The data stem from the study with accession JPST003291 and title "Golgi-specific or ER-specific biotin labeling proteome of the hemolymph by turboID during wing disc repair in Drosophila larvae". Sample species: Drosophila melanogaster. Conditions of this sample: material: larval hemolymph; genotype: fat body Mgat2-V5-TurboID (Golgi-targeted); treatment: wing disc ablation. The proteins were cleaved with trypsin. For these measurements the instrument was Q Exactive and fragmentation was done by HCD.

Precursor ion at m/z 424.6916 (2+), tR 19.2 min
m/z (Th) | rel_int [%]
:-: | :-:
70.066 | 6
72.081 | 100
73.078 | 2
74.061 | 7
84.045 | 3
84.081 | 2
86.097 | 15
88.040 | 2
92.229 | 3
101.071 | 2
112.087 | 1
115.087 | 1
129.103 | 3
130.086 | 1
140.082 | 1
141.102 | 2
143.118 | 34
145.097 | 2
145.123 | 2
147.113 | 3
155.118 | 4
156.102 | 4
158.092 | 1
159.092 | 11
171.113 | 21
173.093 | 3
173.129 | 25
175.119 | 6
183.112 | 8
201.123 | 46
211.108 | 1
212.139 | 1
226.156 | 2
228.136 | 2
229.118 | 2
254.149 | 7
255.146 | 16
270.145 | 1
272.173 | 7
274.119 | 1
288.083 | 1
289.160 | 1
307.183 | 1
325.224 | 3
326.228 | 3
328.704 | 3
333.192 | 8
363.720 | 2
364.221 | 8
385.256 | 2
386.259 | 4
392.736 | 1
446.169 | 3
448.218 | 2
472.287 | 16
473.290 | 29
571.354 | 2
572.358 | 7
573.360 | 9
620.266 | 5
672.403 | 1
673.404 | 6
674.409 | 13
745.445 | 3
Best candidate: DIGDDWK
Confidence: 55%
Alternatives: anything else, 45%
Measured neutral mass: 847.369 Da
Annotated peaks: 201.123 a2, 86.097 imm(L/I), 159.092 imm(W), 333.192 y2, 620.266 y5, 147.113 y1, 129.103 y1-H2O, 229.118 b2, 84.081 imm(K-NH3), 448.218 y3, 88.040 a1, 130.086 y1-NH3, 211.108 b2-H2O